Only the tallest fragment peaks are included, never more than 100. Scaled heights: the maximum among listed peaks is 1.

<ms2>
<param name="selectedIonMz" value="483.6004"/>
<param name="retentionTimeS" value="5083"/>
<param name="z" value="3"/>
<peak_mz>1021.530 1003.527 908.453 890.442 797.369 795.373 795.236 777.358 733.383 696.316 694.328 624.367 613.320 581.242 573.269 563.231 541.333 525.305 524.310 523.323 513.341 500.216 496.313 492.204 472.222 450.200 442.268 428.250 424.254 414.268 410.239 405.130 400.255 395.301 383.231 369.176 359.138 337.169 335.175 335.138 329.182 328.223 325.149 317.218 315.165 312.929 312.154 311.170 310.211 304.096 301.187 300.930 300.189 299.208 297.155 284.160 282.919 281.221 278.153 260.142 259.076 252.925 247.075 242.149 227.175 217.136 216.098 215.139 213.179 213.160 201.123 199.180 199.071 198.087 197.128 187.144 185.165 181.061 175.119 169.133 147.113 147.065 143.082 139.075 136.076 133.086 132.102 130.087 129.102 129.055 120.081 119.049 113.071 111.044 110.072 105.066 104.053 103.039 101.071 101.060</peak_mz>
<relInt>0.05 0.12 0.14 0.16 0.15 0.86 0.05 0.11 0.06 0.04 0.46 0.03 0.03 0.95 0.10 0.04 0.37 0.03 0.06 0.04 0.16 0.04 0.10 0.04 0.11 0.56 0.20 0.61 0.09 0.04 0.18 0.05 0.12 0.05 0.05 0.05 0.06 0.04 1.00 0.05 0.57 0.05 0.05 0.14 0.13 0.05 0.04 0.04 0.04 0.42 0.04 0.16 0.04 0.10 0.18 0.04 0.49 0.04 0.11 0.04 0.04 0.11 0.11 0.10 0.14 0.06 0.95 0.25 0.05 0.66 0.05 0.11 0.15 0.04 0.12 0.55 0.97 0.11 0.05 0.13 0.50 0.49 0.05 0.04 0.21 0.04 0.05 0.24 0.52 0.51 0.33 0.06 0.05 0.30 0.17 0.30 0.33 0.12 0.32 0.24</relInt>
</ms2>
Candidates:
* IVSQLLTLMDGMK, firm, 99%
Mods: none | Molecular formula: C63H113N15O19S2 | Calculated mass: 1447.7779 Da | Error: +1.0 ppm | Share of listed intensity explained: 69% | Bond coverage: 11 of 12 | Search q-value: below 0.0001 | Observed mass: 1447.779 Da | Order not shown by the fragments: I1-V2
Assignments:
335.175 y3
185.165 a2
216.098 int(SQ)
581.242 y5
795.373 y7
213.160 b2
428.250 b4
329.182 int(SQL)
450.200 y4
187.144 int(LT-CO)
129.102 y1-H2O
147.113 y1
694.328 y6
304.096 int(MDG)
541.333 b5
104.053 immonium M
101.071 immonium Q
215.139 int(LT)
130.087 y1-NH3
442.268 int(SQLL)
410.239 b4-H2O
297.155 int(VSQ-H2O)
890.442 y8-H2O
513.341 a5
908.453 y8
227.175 int(LL)
315.165 int(VSQ)
1003.527 y9-H2O
197.128 int(LT-H2O)
400.255 a4
247.075 int(MD)
777.358 y7-H2O
278.153 y2
199.180 int(LL-CO)
242.149 int(QL)
524.310 b5-NH3
328.223 int(LLT)
1021.530 y9
310.211 int(LLT-H2O)
311.170 int(SQL-H2O)
563.231 y5-H2O
300.189 b3
260.142 y2-H2O
198.087 int(SQ-H2O)
523.323 b5-H2O

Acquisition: The material is from Drosophila melanogaster. Digestion: trypsin. Peptides were fragmented with HCD and the spectra were recorded on Q Exactive.